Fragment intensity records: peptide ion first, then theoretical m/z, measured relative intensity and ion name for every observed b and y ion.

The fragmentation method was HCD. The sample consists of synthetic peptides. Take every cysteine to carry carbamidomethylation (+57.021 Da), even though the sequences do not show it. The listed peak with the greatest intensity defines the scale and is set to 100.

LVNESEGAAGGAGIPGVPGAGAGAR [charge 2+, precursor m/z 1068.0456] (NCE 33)
175.12; 4% [y1]
213.16; 3% [b2]
246.16; 1% [y2]
303.18; 3% [y3]
327.20; 5% [b3]
374.21; 1% [y4]
431.24; 4% [y5]
456.25; 3% [b4]
502.27; 2% [y6]
559.29; 1% [y7]
656.35; 62% [y8]
672.32; 1% [b6]
729.34; 2% [b7]
755.42; 3% [y9]
800.38; 3% [b8]
812.44; 3% [y10]
871.42; 2% [b9]
909.49; 100% [y11]
928.44; 1% [b10]
985.46; 1% [b11]
1022.57; 3% [y12]
1056.50; 2% [b12]
1079.60; 13% [y13]
1113.52; 2% [b13]
1150.63; 4% [y14]
1207.65; 8% [y15]
1226.60; 1% [b14]
1264.68; 24% [y16]
1335.71; 16% [y17]
1406.75; 4% [y18]
1463.77; 11% [y19]
1592.81; 3% [y20]
1679.85; 2% [y21]

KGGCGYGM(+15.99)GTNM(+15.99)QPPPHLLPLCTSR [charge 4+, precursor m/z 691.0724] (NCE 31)
175.12; 3% [y1]
340.64; 2% [b7²⁺]
367.19; 16% [y6²⁺]
403.18; 2% [b4]
414.16; 3% [b8²⁺]
423.73; 1% [y7²⁺]
442.67; 1% [b9²⁺]
460.20; 3% [b5]
463.26; 2% [y12³⁺]
493.20; 2% [b10²⁺]
523.23; 5% [y4]
548.80; 6% [y9²⁺]
550.22; 3% [b11²⁺]
597.33; 10% [y10²⁺]
623.26; 13% [b6]
623.74; 19% [b12²⁺]
636.31; 3% [y5]
645.85; 40% [y11²⁺]
680.28; 18% [b7]
694.38; 100% [y12²⁺]
709.33; 8% [b20³⁺]
733.37; 54% [y6]
827.32; 8% [b8]
831.93; 8% [y14²⁺]
846.45; 16% [y7]
884.34; 5% [b9]
888.95; 8% [y15²⁺]
959.53; 8% [y8]
967.98; 3% [y17²⁺]
985.39; 5% [b10]
1096.59; 2% [y9]
1099.43; 3% [b11]
1193.65; 6% [y10]
1290.70; 3% [y11]
1387.75; 4% [y12]

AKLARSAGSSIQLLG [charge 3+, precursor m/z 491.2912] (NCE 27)
189.12; 16% [y2]
200.14; 3% [b2]
302.21; 1% [y3]
313.22; 1% [b3]
384.26; 1% [b4]
465.26; 16% [b10²⁺]
521.80; 23% [b11²⁺]
540.36; 1% [b5]
585.83; 100% [b12²⁺]
642.38; 45% [b13²⁺]
698.43; 1% [b7]
755.45; 1% [b8]
842.48; 1% [b9]
929.52; 2% [b10]
1042.60; 5% [b11]
1170.66; 3% [b12]

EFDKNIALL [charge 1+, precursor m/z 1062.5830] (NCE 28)
520.24; 22% [b4]
634.28; 66% [b5]
747.37; 100% [b6]
818.40; 78% [b7]
931.49; 83% [b8]

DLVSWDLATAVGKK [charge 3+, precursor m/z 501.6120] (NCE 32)
147.11; 14% [y1]
229.12; 100% [b2]
251.67; 1% [y5²⁺]
275.21; 6% [y2]
302.19; 3% [y6²⁺]
328.19; 11% [b3]
332.23; 29% [y3]
337.71; 2% [y7²⁺]
394.26; 3% [y8²⁺]
431.30; 18% [y4]
451.77; 7% [y9²⁺]
502.33; 27% [y5]
544.81; 38% [y10²⁺]
588.32; 71% [y11²⁺]
601.30; 2% [b5]
603.38; 47% [y6]
637.86; 38% [y12²⁺]
674.42; 66% [y7]
716.33; 2% [b6]
787.50; 43% [y8]
902.53; 85% [y9]
1088.61; 15% [y10]
1175.64; 9% [y11]

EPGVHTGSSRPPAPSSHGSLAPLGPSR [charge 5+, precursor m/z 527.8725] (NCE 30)
175.12; 5% [y1]
180.11; 4% [y3²⁺]
208.62; 5% [y4²⁺]
227.10; 7% [b2]
260.63; 10% [b5²⁺]
262.15; 2% [y2]
284.12; 7% [b3]
311.15; 4% [b6²⁺]
313.68; 52% [y6²⁺]
349.20; 5% [y7²⁺]
359.20; 14% [y3]
383.19; 6% [b4]
416.23; 64% [y4]
504.75; 3% [b10²⁺]
515.59; 3% [b16³⁺]
529.31; 29% [y5]
553.27; 2% [b11²⁺]
561.27; 7% [b17³⁺]
580.28; 14% [b18³⁺]
609.29; 51% [b19³⁺]
626.36; 100% [y6]
637.32; 6% [b13²⁺]
646.99; 16% [b20³⁺]
670.66; 27% [b21³⁺]
672.35; 7% [y21³⁺]
685.84; 4% [b14²⁺]
697.40; 17% [y7]
706.03; 5% [y22³⁺]
772.88; 6% [b16²⁺]
810.48; 5% [y8]
841.41; 3% [b17²⁺]
897.52; 3% [y9]
954.54; 3% [y10]

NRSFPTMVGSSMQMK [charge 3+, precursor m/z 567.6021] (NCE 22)
147.11; 14% [y1]
417.70; 5% [b7²⁺]
434.21; 8% [y8²⁺]
467.23; 24% [b8²⁺]
505.25; 10% [b4]
537.25; 5% [y4]
539.26; 19% [b10²⁺]
703.35; 27% [b6]
711.32; 10% [y6]
768.34; 100% [y7]
834.39; 57% [b7]
867.41; 22% [y8]